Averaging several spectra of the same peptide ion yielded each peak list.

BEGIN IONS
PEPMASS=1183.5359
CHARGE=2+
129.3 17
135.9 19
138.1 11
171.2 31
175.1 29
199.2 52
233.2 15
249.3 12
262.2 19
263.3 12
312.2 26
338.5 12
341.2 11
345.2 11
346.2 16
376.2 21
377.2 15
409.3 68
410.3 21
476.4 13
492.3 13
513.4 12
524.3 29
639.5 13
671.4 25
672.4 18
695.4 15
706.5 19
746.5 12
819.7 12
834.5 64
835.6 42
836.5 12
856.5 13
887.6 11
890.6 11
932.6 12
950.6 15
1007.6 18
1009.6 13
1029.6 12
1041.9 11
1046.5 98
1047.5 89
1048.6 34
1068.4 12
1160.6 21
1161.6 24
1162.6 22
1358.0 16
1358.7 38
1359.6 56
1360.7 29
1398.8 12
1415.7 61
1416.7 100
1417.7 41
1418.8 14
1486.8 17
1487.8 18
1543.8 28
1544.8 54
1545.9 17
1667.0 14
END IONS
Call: VVLFDTM(ox)GAGPTN(deam)PDYFDFSR
Certainty: 99%
Matched intensity: 53% | Residues whose order the peaks leave open: F4-M7, P11-T12, P14-D15
Peak identities: 175.1 is y(1) | 262.2 is y(2) | 409.3 is y(3) | 524.3 is y(4) | 671.4 is y(5) | 834.5 is y(6) | 1046.5 is y(8) | 1161.6 is y(9) | 1359.6 is y(11) | 1416.7 is y(12) | 1487.8 is y(13) | 1544.8 is y(14) | 199.2 is b(2) | 312.2 is b(3) | 950.6 is b(9) | 1007.6 is b(10) | 932.6 is b(9)-H2O | 171.2 is a(2) | 410.3 is y(3) M+1 | 835.6 is y(6) M+1 | 1162.6 is y(9) M+1 | 1360.7 is y(11) M+1 | 1545.9 is y(14) M+1

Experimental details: The biological material was derived from Zea mays. Fragmentation | HCD. Low-resolution MS/MS; allow 0.5 m/z on fragment masses.